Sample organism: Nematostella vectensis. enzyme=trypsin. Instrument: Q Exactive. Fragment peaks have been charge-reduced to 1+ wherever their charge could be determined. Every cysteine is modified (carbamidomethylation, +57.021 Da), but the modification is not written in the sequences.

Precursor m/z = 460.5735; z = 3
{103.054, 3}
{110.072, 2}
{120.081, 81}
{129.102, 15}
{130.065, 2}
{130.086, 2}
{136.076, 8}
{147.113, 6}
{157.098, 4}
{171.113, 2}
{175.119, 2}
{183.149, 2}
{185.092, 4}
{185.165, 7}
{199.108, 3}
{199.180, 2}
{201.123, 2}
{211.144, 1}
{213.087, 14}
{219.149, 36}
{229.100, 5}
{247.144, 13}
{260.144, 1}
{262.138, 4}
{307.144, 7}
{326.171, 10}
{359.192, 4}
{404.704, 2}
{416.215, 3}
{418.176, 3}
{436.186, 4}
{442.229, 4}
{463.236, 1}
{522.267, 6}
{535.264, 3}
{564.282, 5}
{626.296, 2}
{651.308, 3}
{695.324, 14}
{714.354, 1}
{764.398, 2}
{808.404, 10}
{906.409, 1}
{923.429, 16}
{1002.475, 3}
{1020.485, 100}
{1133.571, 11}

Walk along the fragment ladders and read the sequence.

From precursor m/z 460.5735 and charge 3+, the neutral mass comes to 1378.699 Da.

The y ladder begins at 19.018 (water plus a proton) and is read from the C-terminus:
y1 147.113: +128.095 = K
y2 307.144: +160.031 = C(+57.02)
y3 436.186: +129.042 = E
y4 564.282: +128.096 = K
y5 695.324: +131.042 = M
y6 808.404: +113.080 = L/I
y7 923.429: +115.025 = D
y8 1020.485: +97.056 = P
y9 1133.571: +113.086 = L/I
Whole peptide (MH+) minus the last y ion: 246.13 = a mass that would fit F + V

Sequence with mass gaps: {246.13}LPDLMKECK. Read L as L or I.

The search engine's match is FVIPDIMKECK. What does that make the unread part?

246.13: FV, 246.137 by calculation
Its calculated mass is 1378.699 Da, and the precursor gives 1378.699.

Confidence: 0.99
Marked peaks: 1020.485 [y8]; 120.081 [F immonium]; 219.149 [a2]; 923.429 [y7]; 129.102 [y1-H2O]; 695.324 [y5]; 213.087 [internal PD]; 247.144 [b2]; 1133.571 [y9]; 808.404 [y6]; 326.171 [internal IPD]; 307.144 [y2]; 147.113 [y1]; 564.282 [y4]; 185.092 [internal PD-CO]; 436.186 [y3]; 1002.475 [y8-H2O]; 418.176 [y3-H2O]; 130.086 [y1-NH3]; 183.149 [internal IP-CO]; 404.704 [y6^2]; 714.354 [internal PDIMKE]; 260.144 [internal MK]; 906.409 [y7-NH3]; 211.144 [internal IP]